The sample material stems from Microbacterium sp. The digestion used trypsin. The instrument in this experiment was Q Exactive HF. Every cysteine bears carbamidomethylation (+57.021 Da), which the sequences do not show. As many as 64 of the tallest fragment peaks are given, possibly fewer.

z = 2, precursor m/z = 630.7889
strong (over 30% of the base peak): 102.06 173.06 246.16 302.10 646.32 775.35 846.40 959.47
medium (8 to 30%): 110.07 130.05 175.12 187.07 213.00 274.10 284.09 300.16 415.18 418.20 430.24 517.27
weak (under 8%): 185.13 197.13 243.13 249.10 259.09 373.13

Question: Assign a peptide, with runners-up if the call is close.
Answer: DGELAEEVGDAR
Certainty: 99%

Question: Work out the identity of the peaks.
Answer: 102.06 imm E, 173.06 b2, 175.12 y1, 185.13 internal-LA, 187.07 internal-GE, 243.13 internal-EL, 246.16 y2, 259.09 internal-EE, 274.10 a3, 284.09 b3-H2O, 300.16 internal-GEL, 302.10 b3, 415.18 b4, 418.20 y4, 517.27 y5, 646.32 y6, 775.35 y7, 846.40 y8

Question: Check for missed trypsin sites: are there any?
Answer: No site was missed.